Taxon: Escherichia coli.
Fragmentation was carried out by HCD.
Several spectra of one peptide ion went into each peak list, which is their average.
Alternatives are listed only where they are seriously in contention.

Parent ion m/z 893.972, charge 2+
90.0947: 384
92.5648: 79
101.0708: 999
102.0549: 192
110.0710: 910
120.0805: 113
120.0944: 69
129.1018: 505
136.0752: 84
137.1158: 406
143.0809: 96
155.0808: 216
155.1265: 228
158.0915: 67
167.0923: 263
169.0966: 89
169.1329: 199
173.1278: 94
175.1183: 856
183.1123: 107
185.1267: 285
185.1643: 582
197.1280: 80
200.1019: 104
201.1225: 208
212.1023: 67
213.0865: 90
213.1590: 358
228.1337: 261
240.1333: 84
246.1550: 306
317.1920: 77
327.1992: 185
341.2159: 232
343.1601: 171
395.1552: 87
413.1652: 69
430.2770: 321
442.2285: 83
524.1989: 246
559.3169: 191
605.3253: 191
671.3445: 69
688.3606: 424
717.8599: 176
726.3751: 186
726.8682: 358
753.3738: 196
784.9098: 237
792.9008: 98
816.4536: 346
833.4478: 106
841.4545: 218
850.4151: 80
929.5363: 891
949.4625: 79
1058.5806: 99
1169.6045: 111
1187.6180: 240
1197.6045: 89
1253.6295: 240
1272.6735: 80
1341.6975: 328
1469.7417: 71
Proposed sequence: IVQAM[Carbamidomethyl]EEIKEELAAR [99%]
PTMs: carbamidomethylation on M5
Elemental formula: C76H131N21O26S
Theoretical neutral mass: 1785.9295 Da
Bonds covered: 12 of 14
Protein: UvrABC system protein B (uvrB, P0A8F8)
Location: 256-270
Fragment ions:
imm Q	101.07
imm E	102.05
y1-NH3	158.09
y1	175.12
a2	185.16
b2	213.16
y2	246.16
y3	317.19
b3	341.22
y4	430.28
y5	559.32
y6	688.36
b12-H2O^2+	726.87
y7	816.45
y8	929.54
y9	1058.58
y10-H2O	1169.60
y10	1187.62